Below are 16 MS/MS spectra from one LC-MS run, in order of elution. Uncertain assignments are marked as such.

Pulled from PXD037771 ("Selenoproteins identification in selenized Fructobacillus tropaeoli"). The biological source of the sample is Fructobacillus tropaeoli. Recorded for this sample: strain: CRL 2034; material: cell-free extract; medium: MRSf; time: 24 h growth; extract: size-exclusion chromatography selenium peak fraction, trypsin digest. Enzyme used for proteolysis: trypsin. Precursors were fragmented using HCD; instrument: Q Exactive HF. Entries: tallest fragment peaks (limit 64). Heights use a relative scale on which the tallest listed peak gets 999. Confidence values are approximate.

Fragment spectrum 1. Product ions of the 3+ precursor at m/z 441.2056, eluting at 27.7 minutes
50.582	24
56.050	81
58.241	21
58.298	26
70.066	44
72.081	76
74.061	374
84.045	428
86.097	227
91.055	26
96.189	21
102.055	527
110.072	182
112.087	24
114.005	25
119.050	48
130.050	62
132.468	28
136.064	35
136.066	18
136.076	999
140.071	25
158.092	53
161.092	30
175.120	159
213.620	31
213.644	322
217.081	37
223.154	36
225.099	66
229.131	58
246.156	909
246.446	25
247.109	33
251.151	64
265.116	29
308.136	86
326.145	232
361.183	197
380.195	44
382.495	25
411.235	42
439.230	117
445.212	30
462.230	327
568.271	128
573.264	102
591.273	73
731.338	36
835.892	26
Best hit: TSHIEYETDAR [99%]
Assignments: immonium Y = 136.076 | y2 = 246.156 | immonium E = 102.055 | immonium E-H2O = 84.045 | a1 = 74.061 | y4 = 462.230 | b3 = 326.145 | immonium L/I = 86.097 | y3 = 361.183 | immonium H = 110.072 | y1 = 175.120 | b5 = 568.271 | b4 = 439.230 | y5-H2O = 573.264 | b3-H2O = 308.136 | y5 = 591.273 | int SH = 225.099 | int HI = 251.151 | y2-NH3 = 229.131 | y1-NH3 = 158.092 | int HIE = 380.195 | a4 = 411.235 | int TD = 217.081 | int HI-CO = 223.154 | b6 = 731.338 | a2 = 161.092 | immonium R-NH3 = 112.087

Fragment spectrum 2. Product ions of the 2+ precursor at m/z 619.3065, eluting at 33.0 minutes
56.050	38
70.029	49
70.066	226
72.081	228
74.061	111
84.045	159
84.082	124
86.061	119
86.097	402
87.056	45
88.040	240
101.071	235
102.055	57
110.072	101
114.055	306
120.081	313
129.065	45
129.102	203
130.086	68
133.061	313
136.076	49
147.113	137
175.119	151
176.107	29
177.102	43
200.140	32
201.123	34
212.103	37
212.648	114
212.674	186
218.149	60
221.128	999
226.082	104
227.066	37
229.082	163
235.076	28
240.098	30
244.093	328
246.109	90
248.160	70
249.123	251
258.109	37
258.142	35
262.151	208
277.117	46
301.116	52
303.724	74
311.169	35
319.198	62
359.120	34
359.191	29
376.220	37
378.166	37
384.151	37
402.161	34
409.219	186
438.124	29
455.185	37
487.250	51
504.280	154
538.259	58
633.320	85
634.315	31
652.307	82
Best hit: TFENIEQQTK [95%]
Assignments: a2 = 221.128 | immonium L/I = 86.097 | immonium F = 120.081 | b2 = 249.123 | immonium Q = 101.071 | y1-H2O = 129.102 | immonium E-H2O = 84.045 | y4 = 504.280 | y1 = 147.113 | immonium K-NH3 = 84.082 | a1 = 74.061 | y5 = 633.320 | y2 = 248.160 | y1-NH3 = 130.086 | immonium E = 102.055 | y4-NH3 = 487.250 | immonium N = 87.056 | y3 = 376.220 | b3 = 378.166 | y3-NH3 = 359.191

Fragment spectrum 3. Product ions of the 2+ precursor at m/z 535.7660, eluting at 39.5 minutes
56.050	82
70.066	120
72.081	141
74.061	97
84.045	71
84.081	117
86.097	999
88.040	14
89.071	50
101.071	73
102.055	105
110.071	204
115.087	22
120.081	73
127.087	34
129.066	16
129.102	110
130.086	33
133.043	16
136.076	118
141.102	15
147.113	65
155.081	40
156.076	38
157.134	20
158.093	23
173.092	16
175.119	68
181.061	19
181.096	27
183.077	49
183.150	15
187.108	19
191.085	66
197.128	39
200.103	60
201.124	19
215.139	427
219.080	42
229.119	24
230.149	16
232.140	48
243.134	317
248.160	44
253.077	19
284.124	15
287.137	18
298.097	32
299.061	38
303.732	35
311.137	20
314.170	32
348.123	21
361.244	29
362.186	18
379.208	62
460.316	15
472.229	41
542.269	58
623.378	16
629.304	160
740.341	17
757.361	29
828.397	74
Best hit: LEAQSYFGR [99%]
Assignments: immonium L/I = 86.097 | a2 = 215.139 | b2 = 243.134 | y5 = 629.304 | immonium Y = 136.076 | immonium E = 102.055 | y7 = 828.397 | immonium F = 120.081 | immonium Q = 101.071 | immonium E-H2O = 84.045 | y1 = 175.119 | y3 = 379.208 | int AQ = 200.103 | y4 = 542.269 | y2 = 232.140 | b3 = 314.170 | y6 = 757.361 | y1-NH3 = 158.093 | int YF = 311.137 | int AQS = 287.137 | y3-NH3 = 362.186 | y6-NH3 = 740.341

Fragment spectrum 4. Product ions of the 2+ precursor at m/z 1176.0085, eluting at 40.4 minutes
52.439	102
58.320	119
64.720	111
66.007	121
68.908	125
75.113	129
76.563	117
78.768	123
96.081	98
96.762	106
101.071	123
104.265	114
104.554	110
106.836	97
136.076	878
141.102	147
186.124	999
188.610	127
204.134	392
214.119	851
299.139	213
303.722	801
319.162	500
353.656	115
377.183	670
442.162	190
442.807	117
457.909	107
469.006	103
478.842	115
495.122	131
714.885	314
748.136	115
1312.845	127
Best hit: NVYYDQNGDMQYGQQNIDGK isolated at M+1 [60%]
Assignments: a2 = 186.124 | immonium Y = 136.076 | b2 = 214.119 | b3 = 377.183 | y3 = 319.162 | y2 = 204.134 | int YYD = 442.162 | immonium Q = 101.071

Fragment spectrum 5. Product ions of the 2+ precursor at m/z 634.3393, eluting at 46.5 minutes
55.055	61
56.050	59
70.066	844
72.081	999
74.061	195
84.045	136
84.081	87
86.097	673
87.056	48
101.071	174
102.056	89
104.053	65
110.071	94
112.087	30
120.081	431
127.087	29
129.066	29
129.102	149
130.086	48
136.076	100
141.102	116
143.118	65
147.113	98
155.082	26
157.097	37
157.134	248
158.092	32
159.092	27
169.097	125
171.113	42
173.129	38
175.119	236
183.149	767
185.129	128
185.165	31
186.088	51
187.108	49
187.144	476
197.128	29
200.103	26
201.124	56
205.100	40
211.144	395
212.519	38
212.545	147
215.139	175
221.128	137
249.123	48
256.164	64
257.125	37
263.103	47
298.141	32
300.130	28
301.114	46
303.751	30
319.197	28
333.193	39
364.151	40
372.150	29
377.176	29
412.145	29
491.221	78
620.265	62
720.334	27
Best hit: no peptide assigned

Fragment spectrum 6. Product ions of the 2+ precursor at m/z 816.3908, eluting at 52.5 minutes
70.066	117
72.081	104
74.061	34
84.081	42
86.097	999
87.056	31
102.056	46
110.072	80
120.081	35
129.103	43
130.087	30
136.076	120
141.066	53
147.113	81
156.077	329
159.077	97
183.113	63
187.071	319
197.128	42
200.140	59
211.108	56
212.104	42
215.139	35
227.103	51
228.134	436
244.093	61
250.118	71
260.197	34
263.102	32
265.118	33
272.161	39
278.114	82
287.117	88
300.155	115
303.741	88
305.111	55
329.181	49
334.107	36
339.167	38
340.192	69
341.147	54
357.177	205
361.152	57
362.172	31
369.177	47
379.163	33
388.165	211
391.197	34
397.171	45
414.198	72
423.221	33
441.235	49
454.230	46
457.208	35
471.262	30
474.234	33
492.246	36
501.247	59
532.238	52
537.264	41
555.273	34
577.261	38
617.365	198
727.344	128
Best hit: GELNYTINPEITMH [99%]
Assignments: immonium L/I = 86.097 | int LN = 228.134 | y1 = 156.077 | b2 = 187.071 | y3 = 388.165 | int ELN = 357.177 | y6 = 727.344 | immonium Y = 136.076 | immonium P = 70.066 | b3 = 300.155 | a2 = 159.077 | y2 = 287.117 | int NY = 278.114 | immonium H = 110.072 | b4 = 414.198 | int NY-CO = 250.118 | int LN-CO = 200.140 | y4 = 501.247 | int NYT-H2O = 361.152 | int NPE = 341.147 | int PE = 227.103 | int PEIT = 441.235 | int TIN = 329.181 | immonium E = 102.056 | int INPE = 454.230 | b4-NH3 = 397.171 | int TI-H2O = 197.128 | int NP = 212.104 | a3 = 272.161 | b5 = 577.261 | int ELN-H2O = 339.167 | int LNYT = 492.246 | int TI = 215.139 | int LNY = 391.197 | immonium T = 74.061 | int NYT = 379.163 | int YT = 265.118 | immonium N = 87.056

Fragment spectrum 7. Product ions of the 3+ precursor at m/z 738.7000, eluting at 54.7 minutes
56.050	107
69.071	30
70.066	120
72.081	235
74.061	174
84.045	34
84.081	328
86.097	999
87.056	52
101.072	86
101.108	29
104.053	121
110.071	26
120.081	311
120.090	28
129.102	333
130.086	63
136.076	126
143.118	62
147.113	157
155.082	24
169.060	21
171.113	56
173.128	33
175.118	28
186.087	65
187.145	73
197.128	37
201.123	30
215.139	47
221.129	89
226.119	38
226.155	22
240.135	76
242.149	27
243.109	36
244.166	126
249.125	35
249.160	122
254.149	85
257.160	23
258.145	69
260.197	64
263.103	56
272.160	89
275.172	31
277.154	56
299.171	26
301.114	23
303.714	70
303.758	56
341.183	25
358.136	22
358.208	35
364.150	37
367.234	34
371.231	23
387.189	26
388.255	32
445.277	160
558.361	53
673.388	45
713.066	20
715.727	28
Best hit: LYNQDSGTITFDGQDLGQLK isolated at M+1 [85%]
Assignments: immonium L/I = 86.097 | y1-H2O = 129.102 | immonium K-NH3 = 84.081 | immonium F = 120.081 | y1++ = 74.061 | y4 = 445.277 | y1 = 147.113 | immonium Y = 136.076 | a2 = 249.160 | int GTI = 272.160 | int TF-CO = 221.129 | immonium Q = 101.072 | int GTI-H2O = 254.149 | int TI-CO = 187.145 | int GQ = 186.087 | y2 = 260.197 | y1-NH3 = 130.086 | int LG-CO = 143.118 | int FD = 263.103 | int LG = 171.113 | b2 = 277.154 | y5 = 558.361 | immonium N = 87.056 | int TI = 215.139 | y6 = 673.388 | int TFD = 364.150 | int TI-H2O = 197.128 | int NQ = 243.109 | int TF = 249.125 | immonium Q-NH3 = 84.045 | y3 = 388.255 | immonium K = 101.108 | int QL = 242.149 | int LGQ = 299.171 | int DGQ = 301.114 | y3-NH3 = 371.231 | int NQD = 358.136

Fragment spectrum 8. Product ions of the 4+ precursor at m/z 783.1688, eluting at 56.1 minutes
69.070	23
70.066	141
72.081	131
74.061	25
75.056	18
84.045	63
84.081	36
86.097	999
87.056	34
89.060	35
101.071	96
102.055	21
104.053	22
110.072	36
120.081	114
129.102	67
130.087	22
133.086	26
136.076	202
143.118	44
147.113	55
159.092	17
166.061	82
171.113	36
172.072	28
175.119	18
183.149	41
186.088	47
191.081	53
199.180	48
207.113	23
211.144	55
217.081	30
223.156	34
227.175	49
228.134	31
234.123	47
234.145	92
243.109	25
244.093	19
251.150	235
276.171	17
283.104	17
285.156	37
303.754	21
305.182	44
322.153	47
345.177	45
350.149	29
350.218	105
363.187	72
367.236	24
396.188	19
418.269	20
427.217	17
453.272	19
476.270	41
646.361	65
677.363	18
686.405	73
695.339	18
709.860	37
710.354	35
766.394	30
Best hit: IHVTEDQRPDQVLILN(+0.98)GQGLDTPLIESK [65%]; else IHVTEDQRPDQVLILNGQGLDTPLIESK isolated at M+1 [25%]
Deamidation and a 13C precursor both add about 1 Da.
Assignments for the leading candidate: immonium L/I = 86.097 | b2 = 251.150 | immonium P = 70.066 | immonium V = 72.081 | b3 = 350.218 | immonium Q = 101.071 | y2 = 234.145 | y6 = 686.405 | y3 = 363.187 | y1-H2O = 129.102 | immonium E-H2O = 84.045 | int PL = 211.144 | y1 = 147.113 | int LI = 227.175 | int LI-CO = 199.180 | int GQ = 186.088 | y3-H2O = 345.177 | int GL-CO = 143.118 | y4 = 476.270 | int PL-CO = 183.149 | b12++ = 709.860 | immonium K-NH3 = 84.081 | immonium H = 110.072 | int GL = 171.113 | a2 = 223.156 | int QV = 228.134 | b13++ = 766.394 | int DT = 217.081 | y1++ = 74.061 | int GQG = 243.109 | y1-NH3 = 130.087 | immonium E = 102.055 | int DQ = 244.093 | int PLIE = 453.272 | b6 = 695.339 | int LDTP = 427.217

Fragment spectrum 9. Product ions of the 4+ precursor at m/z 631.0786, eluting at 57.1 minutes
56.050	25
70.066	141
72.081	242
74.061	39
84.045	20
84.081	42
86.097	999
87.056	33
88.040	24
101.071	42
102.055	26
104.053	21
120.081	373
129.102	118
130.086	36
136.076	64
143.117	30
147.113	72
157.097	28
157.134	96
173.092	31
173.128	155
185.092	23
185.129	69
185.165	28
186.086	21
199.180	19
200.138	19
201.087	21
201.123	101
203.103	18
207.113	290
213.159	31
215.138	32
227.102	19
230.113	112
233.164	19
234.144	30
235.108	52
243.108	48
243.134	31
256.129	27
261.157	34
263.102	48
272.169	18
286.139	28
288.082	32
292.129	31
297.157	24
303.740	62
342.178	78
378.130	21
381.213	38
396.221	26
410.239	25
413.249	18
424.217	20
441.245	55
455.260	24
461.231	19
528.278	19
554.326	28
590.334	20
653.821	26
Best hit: VGGQVLFDDGLLATTVTEKDEANK isolated at M+1 [75%]
Assignments: immonium L/I = 86.097 | immonium F = 120.081 | immonium V = 72.081 | int TV-CO = 173.128 | a2 = 129.102 | int TV = 201.123 | int LA-CO = 157.134 | b4 = 342.178 | y1 = 147.113 | int LA = 185.129 | b5 = 441.245 | int FD-CO = 235.108 | int FD = 263.102 | int GGQ = 243.108 | immonium K-NH3 = 84.081 | immonium Q = 101.071 | y1++ = 74.061 | y1-NH3 = 130.086 | y2 = 261.157 | immonium N = 87.056 | int DDG = 288.082 | int AT = 173.092 | int VL = 213.159 | int DGL = 286.139 | b6 = 554.326 | int VL-CO = 185.165 | b2 = 157.097 | y12++ = 653.821 | immonium E = 102.055 | immonium D = 88.040 | int TT-H2O = 185.092 | int EA = 201.087 | int GQ = 186.086 | int FDD = 378.130 | immonium E-H2O = 84.045 | b5-NH3 = 424.217 | y4 = 461.231 | a5 = 413.249 | int TT = 203.103

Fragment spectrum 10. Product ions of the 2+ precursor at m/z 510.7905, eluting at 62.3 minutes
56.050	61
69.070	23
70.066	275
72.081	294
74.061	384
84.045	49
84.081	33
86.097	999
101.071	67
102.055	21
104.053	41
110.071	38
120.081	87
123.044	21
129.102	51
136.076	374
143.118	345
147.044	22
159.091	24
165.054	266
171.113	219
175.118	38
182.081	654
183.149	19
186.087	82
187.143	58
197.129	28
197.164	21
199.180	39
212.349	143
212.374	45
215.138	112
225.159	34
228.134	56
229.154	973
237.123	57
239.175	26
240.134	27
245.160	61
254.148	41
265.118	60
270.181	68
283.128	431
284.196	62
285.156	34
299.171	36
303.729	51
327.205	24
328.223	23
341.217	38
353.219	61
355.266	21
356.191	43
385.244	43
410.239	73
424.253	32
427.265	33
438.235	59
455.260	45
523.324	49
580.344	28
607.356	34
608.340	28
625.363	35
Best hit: GLGQVGLITY [99%]
Assignments: immonium L/I = 86.097 | y1 = 182.081 | y2 = 283.128 | immonium T = 74.061 | immonium Y = 136.076 | a2 = 143.118 | immonium V = 72.081 | b2 = 171.113 | int IT = 215.138 | int GQ = 186.087 | int VGL = 270.181 | immonium Q = 101.071 | int GLI = 284.196 | y2-H2O = 265.118 | b5-NH3 = 438.235 | int IT-CO = 187.143 | b3 = 228.134 | immonium Q-NH3 = 84.045 | b5 = 455.260 | int GLIT = 385.244 | b4 = 356.191 | int LGQ = 299.171 | b7 = 625.363 | int GQV = 285.156 | b7-H2O = 607.356 | a5 = 427.265 | int IT-H2O = 197.129 | b7-NH3 = 608.340 | int LIT = 328.223

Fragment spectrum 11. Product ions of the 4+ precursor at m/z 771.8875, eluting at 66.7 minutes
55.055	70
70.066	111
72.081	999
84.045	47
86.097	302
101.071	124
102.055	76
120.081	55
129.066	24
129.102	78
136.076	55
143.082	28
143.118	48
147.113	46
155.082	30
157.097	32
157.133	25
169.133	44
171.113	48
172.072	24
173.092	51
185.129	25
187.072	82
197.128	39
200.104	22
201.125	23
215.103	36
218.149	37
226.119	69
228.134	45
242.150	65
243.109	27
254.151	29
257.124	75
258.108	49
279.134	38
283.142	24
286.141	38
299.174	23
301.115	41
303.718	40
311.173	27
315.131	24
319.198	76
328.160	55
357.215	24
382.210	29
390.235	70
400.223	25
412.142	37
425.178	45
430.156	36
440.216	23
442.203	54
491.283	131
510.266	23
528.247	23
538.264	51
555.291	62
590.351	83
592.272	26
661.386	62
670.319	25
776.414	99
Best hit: AGQANIDGAADAAGVATALQNGEAAVDAVTATAK isolated at M+1 [85%]
Assignments: immonium V = 72.081 | immonium L/I = 86.097 | y5 = 491.283 | a2 = 101.071 | y8 = 776.414 | y6 = 590.351 | int AD = 187.072 | y1-H2O = 129.102 | immonium E = 102.055 | y3 = 319.198 | b3 = 257.124 | y4 = 390.235 | int LQ = 242.150 | b6 = 555.291 | y7 = 661.386 | b4 = 328.160 | b5 = 442.203 | int AT = 173.092 | b6-NH3 = 538.264 | int AAD = 258.108 | int VA = 171.113 | int VA-CO = 143.118 | immonium E-H2O = 84.045 | y1 = 147.113 | int NI = 228.134 | b5-NH3 = 425.178 | int NGE = 301.115 | int IDG = 286.141 | y2 = 218.149 | int VD = 215.103 | int GV = 157.097 | int AT-H2O = 155.082 | int AA = 143.082 | int QN = 243.109 | int AL-CO = 157.133 | int AL = 185.129 | b7 = 670.319 | b2 = 129.066 | int ATAL = 357.215 | int DGAA = 315.131 | int NG = 172.072 | int ANI = 299.174 | y2-NH3 = 201.125 | int QA = 200.104

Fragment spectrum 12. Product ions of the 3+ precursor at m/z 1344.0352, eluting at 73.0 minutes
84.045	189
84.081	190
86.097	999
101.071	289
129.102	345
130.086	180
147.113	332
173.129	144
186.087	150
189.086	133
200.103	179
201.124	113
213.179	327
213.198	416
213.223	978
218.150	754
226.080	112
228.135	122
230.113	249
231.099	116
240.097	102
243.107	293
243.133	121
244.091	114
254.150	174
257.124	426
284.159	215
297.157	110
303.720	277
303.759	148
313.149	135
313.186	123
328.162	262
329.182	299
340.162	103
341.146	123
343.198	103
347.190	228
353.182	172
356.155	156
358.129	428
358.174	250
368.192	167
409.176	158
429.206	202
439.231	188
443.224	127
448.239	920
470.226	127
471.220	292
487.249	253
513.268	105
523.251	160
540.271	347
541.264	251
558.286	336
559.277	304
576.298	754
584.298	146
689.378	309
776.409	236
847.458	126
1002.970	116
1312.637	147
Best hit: TSINAATSLAAVTQAQQTGAQAINQDILSAEIASLQTEAK isolated at M+2 [85%]
Assignments: immonium L/I = 86.097 | y4 = 448.239 | y2 = 218.150 | y5 = 576.298 | int QQ = 257.124 | b6-H2O = 540.271 | y1-H2O = 129.102 | b6 = 558.286 | y1 = 147.113 | y6 = 689.378 | y5-NH3 = 559.277 | y3-H2O = 329.182 | int NQ = 243.107 | int INQD = 471.220 | immonium Q = 101.071 | int QAQ = 328.162 | b5 = 487.249 | b6-NH3 = 541.264 | int TQ = 230.113 | y7 = 776.409 | y3 = 347.190 | b3-H2O = 284.159 | int TQAQ = 429.206 | immonium K-NH3 = 84.081 | immonium E-H2O = 84.045 | y1-NH3 = 130.086 | int QA = 200.103 | int NA = 186.087 | b2 = 189.086 | b5-NH3 = 470.226 | y8 = 847.458 | int QAI = 313.186 | int IN = 228.135 | int EI = 243.133 | int TE = 231.099 | int QD = 244.091 | y2-NH3 = 201.124 | int LQT = 343.198

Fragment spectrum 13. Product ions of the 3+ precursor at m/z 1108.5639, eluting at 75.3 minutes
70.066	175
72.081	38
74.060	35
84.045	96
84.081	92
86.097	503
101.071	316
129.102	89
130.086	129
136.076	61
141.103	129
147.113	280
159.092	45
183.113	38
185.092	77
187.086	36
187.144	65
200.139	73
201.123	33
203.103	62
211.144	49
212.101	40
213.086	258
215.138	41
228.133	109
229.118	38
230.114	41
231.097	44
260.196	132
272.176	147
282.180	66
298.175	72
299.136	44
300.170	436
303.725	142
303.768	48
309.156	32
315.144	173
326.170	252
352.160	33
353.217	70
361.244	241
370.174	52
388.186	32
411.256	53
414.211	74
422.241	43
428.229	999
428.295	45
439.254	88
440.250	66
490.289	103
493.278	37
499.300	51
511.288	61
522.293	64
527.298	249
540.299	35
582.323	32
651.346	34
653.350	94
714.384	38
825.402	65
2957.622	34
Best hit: IWQVPLAASAASAPDLLTTESM(+15.99)DLGDYETLK isolated at M+1 [90%]
Assignments: b3 = 428.229 | immonium L/I = 86.097 | b2 = 300.170 | immonium Q = 101.071 | y1 = 147.113 | int PD = 213.086 | int PDL = 326.170 | b4 = 527.298 | y3 = 361.244 | immonium P = 70.066 | int WQ = 315.144 | a2 = 272.176 | y2 = 260.196 | y1-NH3 = 130.086 | int QV = 228.133 | y4 = 490.289 | immonium E-H2O = 84.045 | y5 = 653.350 | immonium K-NH3 = 84.081 | y1-H2O = 129.102 | int PDLL = 439.254 | int PD-CO = 185.092 | int WQV = 414.211 | int QV-CO = 200.139 | int PLAA = 353.217 | int PLAAS = 440.250 | int PLA = 282.180 | int LT-CO = 187.144 | y7 = 825.402 | int TT = 203.103 | immonium Y = 136.076 | int PLAASA = 511.288 | a4 = 499.300 | int PL = 211.144 | immonium W = 159.092 | int TE = 231.097 | int LT = 215.138 | int AAS = 230.114 | int AAS-H2O = 212.101 | int DL = 229.118 | immonium V = 72.081 | int PDLLT = 540.299 | y1++ = 74.060 | int DL-CO = 201.123

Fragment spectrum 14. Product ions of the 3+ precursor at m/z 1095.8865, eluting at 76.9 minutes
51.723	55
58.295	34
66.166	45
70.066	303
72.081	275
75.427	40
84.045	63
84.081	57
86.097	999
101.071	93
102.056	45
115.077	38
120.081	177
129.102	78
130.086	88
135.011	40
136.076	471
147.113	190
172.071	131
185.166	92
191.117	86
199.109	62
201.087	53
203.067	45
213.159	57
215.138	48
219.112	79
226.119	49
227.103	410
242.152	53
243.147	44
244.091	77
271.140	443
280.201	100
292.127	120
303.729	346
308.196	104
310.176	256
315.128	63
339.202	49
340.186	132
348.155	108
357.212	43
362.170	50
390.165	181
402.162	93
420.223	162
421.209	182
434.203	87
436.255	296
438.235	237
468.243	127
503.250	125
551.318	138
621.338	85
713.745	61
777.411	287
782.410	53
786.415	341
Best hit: NGVYQGLDLAPEYLLSDQAFAEIPEIQYK isolated at M+1 [90%]
Assignments: immonium L/I = 86.097 | immonium Y = 136.076 | b3 = 271.140 | int PE = 227.103 | immonium P = 70.066 | y6 = 777.411 | immonium V = 72.081 | y2 = 310.176 | y3 = 438.235 | y1 = 147.113 | y3-NH3 = 421.209 | int PEY = 390.165 | immonium F = 120.081 | y3-H2O = 420.223 | y4 = 551.318 | int EIP = 340.186 | b2 = 172.071 | int PEIQ = 468.243 | int PEYL = 503.250 | int YQ = 292.127 | int FAE = 348.155 | int SDQA = 402.162 | immonium Q = 101.071 | y1-NH3 = 130.086 | b4 = 434.203 | int AF-CO = 191.117 | int AF = 219.112 | y1-H2O = 129.102 | int DQ = 244.091 | immonium E-H2O = 84.045 | int DQA = 315.128 | int PE-CO = 199.109 | immonium K-NH3 = 84.081 | int IQ = 242.152 | int AE = 201.087 | int SD = 203.067 | immonium E = 102.056 | a3 = 243.147

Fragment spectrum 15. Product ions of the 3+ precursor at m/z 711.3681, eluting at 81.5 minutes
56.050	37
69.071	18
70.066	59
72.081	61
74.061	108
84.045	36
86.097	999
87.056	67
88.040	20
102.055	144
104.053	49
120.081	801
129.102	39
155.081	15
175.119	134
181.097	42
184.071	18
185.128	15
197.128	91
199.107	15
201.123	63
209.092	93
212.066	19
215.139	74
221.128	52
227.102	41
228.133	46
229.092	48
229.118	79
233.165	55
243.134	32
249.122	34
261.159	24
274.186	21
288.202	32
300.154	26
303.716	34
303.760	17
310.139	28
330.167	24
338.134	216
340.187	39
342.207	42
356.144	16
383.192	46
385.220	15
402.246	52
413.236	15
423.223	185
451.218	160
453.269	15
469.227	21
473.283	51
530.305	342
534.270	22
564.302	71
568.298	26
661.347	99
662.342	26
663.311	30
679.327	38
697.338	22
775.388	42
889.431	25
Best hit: EPEIIDIATFLNNMGANIR isolated at M+1 [99%]
Assignments: immonium L/I = 86.097 | immonium F = 120.081 | y5 = 530.305 | b3-H2O = 338.134 | b4-H2O = 451.218 | a1 = 102.055 | y1 = 175.119 | immonium T = 74.061 | y6 = 661.347 | b2-H2O = 209.092 | int ID = 229.118 | int EI-CO = 215.139 | b5-H2O = 564.302 | immonium N = 87.056 | int ID-CO = 201.123 | immonium P = 70.066 | int FL-CO = 233.165 | int TF-CO = 221.128 | y3 = 402.246 | y4 = 473.283 | immonium M = 104.053 | int NN = 229.092 | int LN = 228.133 | y7 = 775.388 | b2 = 227.102 | int PEI = 340.187 | b6-H2O = 679.327 | immonium E-H2O = 84.045 | int TF = 249.122 | int EI = 243.134 | y2 = 288.202 | int DIA = 300.154 | int PEIID = 568.298 | y8 = 889.431 | int FL = 261.159 | b6 = 697.338 | b4 = 469.227 | immonium D = 88.040 | b3 = 356.144 | a2 = 199.107 | int PEII = 453.269 | y3-NH3 = 385.220 | int IDIA = 413.236 | int IA = 185.128

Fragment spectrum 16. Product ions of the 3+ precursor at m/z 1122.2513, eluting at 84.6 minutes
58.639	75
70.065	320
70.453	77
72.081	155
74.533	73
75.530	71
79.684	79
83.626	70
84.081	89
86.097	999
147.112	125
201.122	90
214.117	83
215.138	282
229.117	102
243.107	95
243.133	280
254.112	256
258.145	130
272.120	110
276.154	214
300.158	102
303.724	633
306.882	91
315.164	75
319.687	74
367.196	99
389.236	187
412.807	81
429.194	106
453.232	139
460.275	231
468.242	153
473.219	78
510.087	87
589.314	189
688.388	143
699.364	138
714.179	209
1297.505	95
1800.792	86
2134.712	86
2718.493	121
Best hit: EIIDAGYQNLSLAPSSLTNVM(+15.99)NDIVVEAIEK isolated at M+2 [50%]
Assignments: immonium L/I = 86.097 | immonium P = 70.065 | a2 = 215.138 | b2 = 243.133 | y4 = 460.275 | y2 = 276.154 | y5 = 589.314 | y3 = 389.236 | immonium V = 72.081 | y6 = 688.388 | b4-H2O = 453.232 | y2-H2O = 258.145 | y1 = 147.112 | int ID = 229.117 | int QN = 243.107 | int LS = 201.122 | immonium K-NH3 = 84.081 | int NV = 214.117 | int NLS = 315.164